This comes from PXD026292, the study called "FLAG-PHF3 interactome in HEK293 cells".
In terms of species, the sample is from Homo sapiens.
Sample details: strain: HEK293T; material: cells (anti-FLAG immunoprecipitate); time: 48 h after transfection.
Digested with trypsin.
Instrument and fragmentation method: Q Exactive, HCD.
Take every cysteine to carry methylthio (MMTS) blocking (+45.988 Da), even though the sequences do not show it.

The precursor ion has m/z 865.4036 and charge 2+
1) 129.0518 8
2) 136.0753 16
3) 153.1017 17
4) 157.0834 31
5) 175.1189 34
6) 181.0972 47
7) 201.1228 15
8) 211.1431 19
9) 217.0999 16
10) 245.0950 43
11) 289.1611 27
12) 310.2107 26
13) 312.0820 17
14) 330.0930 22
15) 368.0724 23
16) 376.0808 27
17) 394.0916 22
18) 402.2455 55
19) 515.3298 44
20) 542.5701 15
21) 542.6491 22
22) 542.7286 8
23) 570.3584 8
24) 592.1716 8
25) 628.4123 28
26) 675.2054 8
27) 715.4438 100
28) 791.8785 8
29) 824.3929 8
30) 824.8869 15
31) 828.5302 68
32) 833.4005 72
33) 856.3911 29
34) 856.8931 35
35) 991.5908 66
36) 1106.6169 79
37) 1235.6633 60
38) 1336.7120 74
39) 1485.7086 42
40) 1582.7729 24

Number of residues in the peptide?
Residue count: 14.

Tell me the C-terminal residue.
Arginine (R).

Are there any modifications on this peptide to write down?
Yes, this peptide has oxidation on M1.

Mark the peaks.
{"y1 +R": 175.12, "y2 +N": 289.16, "y3 +L": 402.25, "y4 +I": 515.33, "y5 +L": 628.41, "y6 +S": 715.44, "y7 +L": 828.53, "y8 +Y": 991.59, "y9 +D": 1106.62, "y10 +E": 1235.66, "y11 +T": 1336.71, "y12 +C": 1485.71, "y13 +P": 1582.77, "y13++": 791.88, "b2 +M[+15.9949]P": 245.10, "b3 +C": 394.09, "b2-CH4SO": 181.10, "b3-CH4SO": 330.09, "b3-H2O": 376.08, "b6-CH4SO": 675.21, "a2": 217.10, "prec-CH4SO++": 833.40, "prec-H2O++": 856.39, "prec-NH3++": 856.89, "internal-LS": 201.12, "internal-PCTED": 592.17, "immonium Y": 136.08}

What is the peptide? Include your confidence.
M[+15.9949]PCTEDYLSLILNR
Match confidence: 99%

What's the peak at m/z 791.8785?
You are looking at y13++ at m/z 791.8785, which corresponds to the last 13 residues (PCTEDYLSLILNR), charge 2+.

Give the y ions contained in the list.
y1, y2, y3, y4, y5, y6, y7, y8, y9, y10, y11, y12 and y13.

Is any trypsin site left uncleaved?
Zero.